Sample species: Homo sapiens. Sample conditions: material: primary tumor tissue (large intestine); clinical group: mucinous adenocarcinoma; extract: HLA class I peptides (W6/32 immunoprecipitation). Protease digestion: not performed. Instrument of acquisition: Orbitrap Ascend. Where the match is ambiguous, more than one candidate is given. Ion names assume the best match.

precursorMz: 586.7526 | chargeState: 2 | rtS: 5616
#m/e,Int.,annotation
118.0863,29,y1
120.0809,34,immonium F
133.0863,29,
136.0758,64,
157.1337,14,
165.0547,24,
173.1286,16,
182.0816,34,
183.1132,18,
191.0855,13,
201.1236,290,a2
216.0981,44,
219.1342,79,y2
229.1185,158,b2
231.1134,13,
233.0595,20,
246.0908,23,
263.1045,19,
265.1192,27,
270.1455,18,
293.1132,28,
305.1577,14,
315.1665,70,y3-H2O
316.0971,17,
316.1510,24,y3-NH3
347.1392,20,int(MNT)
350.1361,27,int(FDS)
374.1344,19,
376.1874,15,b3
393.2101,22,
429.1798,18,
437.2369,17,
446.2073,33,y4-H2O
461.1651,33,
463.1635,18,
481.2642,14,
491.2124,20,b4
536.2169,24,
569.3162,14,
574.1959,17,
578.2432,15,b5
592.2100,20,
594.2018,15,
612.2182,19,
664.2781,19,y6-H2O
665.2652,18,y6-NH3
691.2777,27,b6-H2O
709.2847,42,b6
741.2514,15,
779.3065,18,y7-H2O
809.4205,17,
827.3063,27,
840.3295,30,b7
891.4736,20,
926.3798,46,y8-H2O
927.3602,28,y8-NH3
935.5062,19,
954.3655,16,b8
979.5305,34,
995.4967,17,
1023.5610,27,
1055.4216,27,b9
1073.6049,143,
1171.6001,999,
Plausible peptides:
1. VEFDSMMNTV | very high, 99%
Elemental formula: C49H77N11O18S2 | Theoretical neutral mass: 1171.4889 Da | Protein match: Signal transducer and activator of transcription 1-alpha/beta (STAT1, P42224) | Neutral mass: 1171.491 Da | Stretches of unproven order: V1-E2